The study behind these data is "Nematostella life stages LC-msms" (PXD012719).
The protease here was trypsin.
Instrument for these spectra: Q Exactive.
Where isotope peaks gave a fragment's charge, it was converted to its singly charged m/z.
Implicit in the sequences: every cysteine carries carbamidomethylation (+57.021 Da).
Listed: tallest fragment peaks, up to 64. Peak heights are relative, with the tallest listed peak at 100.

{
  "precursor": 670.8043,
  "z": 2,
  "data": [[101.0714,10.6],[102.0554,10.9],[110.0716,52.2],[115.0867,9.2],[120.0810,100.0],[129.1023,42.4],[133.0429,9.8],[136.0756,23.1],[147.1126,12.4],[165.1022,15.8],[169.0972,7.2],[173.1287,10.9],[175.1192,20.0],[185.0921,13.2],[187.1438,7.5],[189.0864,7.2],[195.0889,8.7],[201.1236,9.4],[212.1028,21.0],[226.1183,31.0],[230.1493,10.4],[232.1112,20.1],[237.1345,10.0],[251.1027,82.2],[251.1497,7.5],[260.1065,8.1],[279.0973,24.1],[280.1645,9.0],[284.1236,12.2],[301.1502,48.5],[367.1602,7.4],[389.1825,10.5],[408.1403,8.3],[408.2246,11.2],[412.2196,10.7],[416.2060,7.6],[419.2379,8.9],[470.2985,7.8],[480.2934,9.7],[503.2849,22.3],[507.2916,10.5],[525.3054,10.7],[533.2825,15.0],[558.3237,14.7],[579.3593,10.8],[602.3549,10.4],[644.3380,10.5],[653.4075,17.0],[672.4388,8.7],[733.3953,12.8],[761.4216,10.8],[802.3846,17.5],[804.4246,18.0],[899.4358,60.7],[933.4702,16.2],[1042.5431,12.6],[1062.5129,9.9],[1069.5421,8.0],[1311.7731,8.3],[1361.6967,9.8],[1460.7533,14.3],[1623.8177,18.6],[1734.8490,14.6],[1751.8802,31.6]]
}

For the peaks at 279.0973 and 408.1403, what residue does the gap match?
It works out to 129.0430, which fits glutamate (E) (residue mass 129.0426).

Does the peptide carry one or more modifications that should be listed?
No, there is none to report.

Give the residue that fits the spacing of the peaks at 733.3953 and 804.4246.
Difference 71.0293, in line with alanine (A) (residue mass 71.0371).

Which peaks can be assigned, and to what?
y1+ +K = 147.1126, y4+ +DLQ = 503.2849, y5+ +V = 602.3549, y6+ +M = 733.3953, y7+ +A = 804.4246, y8+ +E = 933.4702, y9+ +E = 1062.5129, b2+ +DY = 279.0973, b3+ +E = 408.1403, y1-H2O+ = 129.1023, a2+ = 251.1027, immonium Q = 101.0714, immonium E = 102.0554, immonium Y = 136.0756

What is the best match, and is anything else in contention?
  DYEEAMVDLQK (99%)

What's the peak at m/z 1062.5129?
The signal at m/z 1062.5129 is annotated y9+: the last 9 residues (EEAMVDLQK), charge 1+.

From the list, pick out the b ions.
b2 and b3.

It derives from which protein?
Peptidyl-prolyl cis-trans isomerase D (NEMVEDRAFT_v1g103092, A7S3C4), residues 322 to 332.